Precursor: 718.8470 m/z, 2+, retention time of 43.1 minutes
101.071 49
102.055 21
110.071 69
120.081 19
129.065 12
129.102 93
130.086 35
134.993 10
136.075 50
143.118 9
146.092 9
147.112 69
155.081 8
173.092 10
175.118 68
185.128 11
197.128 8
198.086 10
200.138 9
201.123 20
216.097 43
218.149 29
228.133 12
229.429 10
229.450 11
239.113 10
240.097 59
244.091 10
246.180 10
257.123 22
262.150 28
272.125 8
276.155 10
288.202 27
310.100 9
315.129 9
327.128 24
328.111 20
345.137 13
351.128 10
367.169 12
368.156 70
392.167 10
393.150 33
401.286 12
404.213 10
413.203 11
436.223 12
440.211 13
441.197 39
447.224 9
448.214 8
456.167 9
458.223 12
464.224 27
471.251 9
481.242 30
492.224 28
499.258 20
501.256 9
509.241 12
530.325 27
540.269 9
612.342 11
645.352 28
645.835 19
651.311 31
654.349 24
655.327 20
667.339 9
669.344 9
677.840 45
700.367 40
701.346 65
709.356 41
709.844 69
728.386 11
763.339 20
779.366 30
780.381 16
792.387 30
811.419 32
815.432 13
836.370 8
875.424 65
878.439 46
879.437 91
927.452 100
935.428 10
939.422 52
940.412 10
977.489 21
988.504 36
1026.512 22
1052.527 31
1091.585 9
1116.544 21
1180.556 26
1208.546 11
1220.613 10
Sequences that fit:
1. QQQIM(ox)M(ox)DEIIR [99%]
Modifications: oxidation on M5 and oxidation on M6 | Molecular formula: C58H101N17O21S2 | Calculated mass: 1435.6799 Da | Precursor error: -0.3 ppm | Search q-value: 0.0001 | Source protein: Transcriptional regulator, TetR family (VC_1746, Q9KR96) | Organism: Vibrio cholerae | Neutral mass: 1435.679 Da | Order taken from the database: Q3-I4
Fragment matches:
| m/z | ion |
|---|---|
| 101.071 | a1 |
| 102.055 | E immonium |
| 175.118 | y1 |
| 239.113 | b2-18 |
| 240.097 | b2-17 |
| 257.123 | b2 |
| 288.202 | y2 |
| 367.169 | b3-18 |
| 368.156 | b3-17 |
| 401.286 | y3 |
| 481.242 | b4-17 |
| 530.325 | y4 |
| 645.352 | y5 |
| 709.844 | precursor-18^2+ |
| 728.386 | y6-64 |
| 792.387 | y6 |
| 875.424 | y7-64 |
| 939.422 | y7 |
| 988.504 | y8-64 |
| 1180.556 | y9 |

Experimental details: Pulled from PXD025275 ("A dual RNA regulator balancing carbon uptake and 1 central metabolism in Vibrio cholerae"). The origin of the sample is Vibrio cholerae O1 biovar El Tor str. N16961. Conditions of this sample: material: cell lysate immunoprecipitate; genotype: wild type with SPA-tagged vcdP over-expression plasmid; treatment: anti-FLAG pull-down; medium: LB; time: mid-log phase. The sample was digested using trypsin. The spectra come from Q Exactive Plus, and fragmentation was by HCD.